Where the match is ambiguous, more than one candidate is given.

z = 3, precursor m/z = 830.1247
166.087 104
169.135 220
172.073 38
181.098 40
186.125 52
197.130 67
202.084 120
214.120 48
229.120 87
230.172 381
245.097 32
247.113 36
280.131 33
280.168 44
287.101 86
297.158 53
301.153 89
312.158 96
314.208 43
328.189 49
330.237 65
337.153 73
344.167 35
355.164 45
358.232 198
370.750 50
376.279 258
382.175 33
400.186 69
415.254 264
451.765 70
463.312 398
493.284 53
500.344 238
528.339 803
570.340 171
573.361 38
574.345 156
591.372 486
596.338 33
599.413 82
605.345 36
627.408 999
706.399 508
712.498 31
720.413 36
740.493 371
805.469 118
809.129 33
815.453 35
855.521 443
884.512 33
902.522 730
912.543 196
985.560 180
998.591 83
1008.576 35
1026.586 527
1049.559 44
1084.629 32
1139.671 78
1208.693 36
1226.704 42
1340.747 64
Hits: {"[TMT6plex]-QGIVLDGNLSNVM[Oxidation]PVDQSK[TMT6plex]": "firm, 99%"}
Theoretical neutral mass: 2487.3409 Da; Precursor error: +4.6 ppm; Explained intensity: 91%; Bonds covered: 18 of 18; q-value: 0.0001; Precursor neutral mass: 2487.352 Da; Stretches of unproven order: none
Peaks accounted for: 169.135 [PV-CO internal]; 172.073 [GN internal]; 186.125 [NV-CO internal]; 197.130 [PV internal]; 202.084 [SN internal]; 214.120 [NV internal]; 229.120 [LD internal]; 230.172 [cleaved tag]; 245.097 [M[Oxidation]P internal]; 247.113 [VM[Oxidation] internal]; 287.101 [DGN internal]; 301.153 [SNV internal]; 312.158 [PVD internal]; 328.189 [VLD internal]; 330.237 [a1]; 344.167 [VM[Oxidation]P internal]; 358.232 [b1]; 376.279 [y1]; 400.186 [LDGN internal]; 415.254 [b2]; 451.765 [y6^2]; 463.312 [y2]; 500.344 [a3]; 528.339 [b3]; 573.361 [y3-H2O]; 574.345 [y3-NH3]; 591.372 [y3]; 599.413 [a4]; 627.408 [b4]; 706.399 [y4]; 712.498 [a5]; 740.493 [b5]; 805.469 [y5]; 855.521 [b6]; 884.512 [y6-H2O]; 902.522 [y6]; 912.543 [b7]; 985.560 [y7-CH4SO]; 998.591 [a8]; 1008.576 [b8-H2O]; 1026.586 [b8]; 1049.559 [y7]; 1084.629 [y8-CH4SO]; 1139.671 [b9]; 1208.693 [b10-H2O]; 1226.704 [b10]; 1340.747 [b11]

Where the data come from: Sampled organism(s): Desulfitobacterium hafniense DCB-2. Conditions of this sample: strain: DCB-2; material: cells; extract: OFF-Gel peptide fraction; fraction: 01. Cleaved with trypsin. Run on Orbitrap Fusion Lumos, fragmented with HCD.